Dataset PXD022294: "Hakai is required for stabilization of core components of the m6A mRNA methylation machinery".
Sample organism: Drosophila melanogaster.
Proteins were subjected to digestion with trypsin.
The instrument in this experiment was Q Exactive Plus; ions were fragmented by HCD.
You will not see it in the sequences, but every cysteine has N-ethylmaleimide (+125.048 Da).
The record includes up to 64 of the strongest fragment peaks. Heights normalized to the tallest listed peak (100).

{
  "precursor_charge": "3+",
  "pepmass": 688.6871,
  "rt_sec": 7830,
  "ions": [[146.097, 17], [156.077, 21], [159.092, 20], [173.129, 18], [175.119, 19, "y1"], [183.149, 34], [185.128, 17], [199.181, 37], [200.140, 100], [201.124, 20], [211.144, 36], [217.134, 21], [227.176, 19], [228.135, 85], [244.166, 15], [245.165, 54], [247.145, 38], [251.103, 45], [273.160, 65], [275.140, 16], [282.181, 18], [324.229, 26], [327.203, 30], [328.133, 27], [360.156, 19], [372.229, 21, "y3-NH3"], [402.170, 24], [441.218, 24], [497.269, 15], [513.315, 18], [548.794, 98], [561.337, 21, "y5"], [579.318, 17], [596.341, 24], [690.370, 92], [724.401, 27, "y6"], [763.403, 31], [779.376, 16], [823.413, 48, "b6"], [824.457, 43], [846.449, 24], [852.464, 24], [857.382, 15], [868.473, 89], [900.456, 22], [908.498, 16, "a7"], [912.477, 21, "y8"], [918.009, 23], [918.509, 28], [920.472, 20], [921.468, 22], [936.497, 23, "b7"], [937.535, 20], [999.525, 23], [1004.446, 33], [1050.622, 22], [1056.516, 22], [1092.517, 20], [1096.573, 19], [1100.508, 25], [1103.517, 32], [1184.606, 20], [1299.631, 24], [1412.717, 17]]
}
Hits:
1) CRPDLLISESTYATTIR: 90%
Share of listed intensity explained: 10% | Bond coverage: 6 of 16 | Protein: Integrator complex subunit 11 (IntS11, Q9VAH9) | Protein positions: 195-211 | Protein's organism: Drosophila melanogaster | Measured neutral mass: 2063.039 Da